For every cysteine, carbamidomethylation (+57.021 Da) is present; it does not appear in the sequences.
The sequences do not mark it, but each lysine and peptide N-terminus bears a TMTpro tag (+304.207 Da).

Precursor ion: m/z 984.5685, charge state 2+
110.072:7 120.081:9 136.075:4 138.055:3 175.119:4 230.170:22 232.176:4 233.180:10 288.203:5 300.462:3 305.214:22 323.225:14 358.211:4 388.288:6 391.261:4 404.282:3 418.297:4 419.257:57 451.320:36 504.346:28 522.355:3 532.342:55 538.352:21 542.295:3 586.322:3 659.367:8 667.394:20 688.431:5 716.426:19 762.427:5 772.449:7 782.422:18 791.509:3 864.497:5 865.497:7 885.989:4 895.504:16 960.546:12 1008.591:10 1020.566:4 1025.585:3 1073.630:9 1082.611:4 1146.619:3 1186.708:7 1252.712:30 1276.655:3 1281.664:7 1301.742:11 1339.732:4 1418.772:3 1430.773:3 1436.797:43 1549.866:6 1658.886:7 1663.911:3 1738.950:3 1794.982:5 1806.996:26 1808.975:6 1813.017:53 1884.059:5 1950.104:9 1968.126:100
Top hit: NLPSPFLLDESK
P(correct): 99%
Lower-ranked matches: none found
Modifications: only the fixed ones | Chemical formula: C78[13C]14H148N16[15N]4O26 | Precursor error: -0.0 ppm | Intensity explained: 67% | Cleavages seen: 10 of 11 | Protein match: UDP-N-acetylhexosamine pyrophosphorylase-like protein 1 isoform X1 (UAP1L1, A0A9F2NIA7) | Measured neutral mass: 1967.122 Da
Annotation:
120.081: Imm-F
305.214: tag ion
358.211: int(PFL)
391.261: a1+
419.257: b1+
451.320: y1+
504.346: a2+
532.342: b2+
538.352: y2+
542.295: int(PSPFL)
586.322: int(PFLLD)
667.394: y3+
688.431: a4+
716.426: b4+
782.422: y4+
895.504: y5+
960.546: b6+
1008.591: y6+
1073.630: b7+
1186.708: b8+
1252.712: y8+
1301.742: b9+
1339.732: y9+
1418.772: y10-H2O+
1430.773: b10+
1436.797: y10+
1549.866: y11+
1968.126: parent+

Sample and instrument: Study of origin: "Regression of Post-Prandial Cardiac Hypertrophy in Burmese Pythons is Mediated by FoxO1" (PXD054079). Species: Python bivittatus. Recorded for this sample: material: heart ventricle tissue; mixed: pooled feeding timepoints (TMT multiplex). The protease here was trypsin. Instrument: Q Exactive HF-X. Processing: isotope clusters collapsed and converted to charge 1; other peaks left as measured.